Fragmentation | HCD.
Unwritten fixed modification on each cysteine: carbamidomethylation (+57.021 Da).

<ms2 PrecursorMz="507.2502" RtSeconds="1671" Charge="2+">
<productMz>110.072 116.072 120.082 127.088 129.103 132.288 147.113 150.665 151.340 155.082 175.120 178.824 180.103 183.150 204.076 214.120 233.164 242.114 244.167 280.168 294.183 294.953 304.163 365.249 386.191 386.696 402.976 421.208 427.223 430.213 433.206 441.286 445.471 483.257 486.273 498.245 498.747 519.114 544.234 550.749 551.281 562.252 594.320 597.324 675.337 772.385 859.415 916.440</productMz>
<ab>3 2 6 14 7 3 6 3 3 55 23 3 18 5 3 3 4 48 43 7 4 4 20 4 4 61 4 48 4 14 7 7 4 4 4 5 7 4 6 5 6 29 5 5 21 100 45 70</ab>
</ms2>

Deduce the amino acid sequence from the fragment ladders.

The neutral mass of the precursor (m/z 507.2502, 2+) is 1012.486 Da.

y series from the C-terminal end, starting value H2O + H+ (19.018):
y1 175.120: +156.102 = R
y2 304.163: +129.043 = E
y3 433.206: +129.043 = E
y4 562.252: +129.046 = E
y5 675.337: +113.085 = L/I
y6 772.385: +97.048 = P
y7 859.415: +87.030 = S
y8 916.440: +57.025 = G
Subtracting the last y ion from MH+: 97.05 = P

b ladder, read from the N-terminal end, beginning with a proton (1.007):
b2 155.082: +154.075 = a gap that may be G + P (this step gives no order)
b3 242.114: +87.032 = S

Calculated mass 1012.483 Da; matched peptide PGSPLEEER. These steps cannot tell L from I.

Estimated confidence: 0.99
Assignments:
127.088	a2
155.082	b2
175.120	y1
214.120	a3
242.114	b3
304.163	y2
386.696	y6++
421.208	y7-H2O++
427.223	int. SPLE
430.213	y7++
433.206	y3
498.245	parent-H2O++
544.234	y4-H2O
562.252	y4
675.337	y5
772.385	y6
859.415	y7
916.440	y8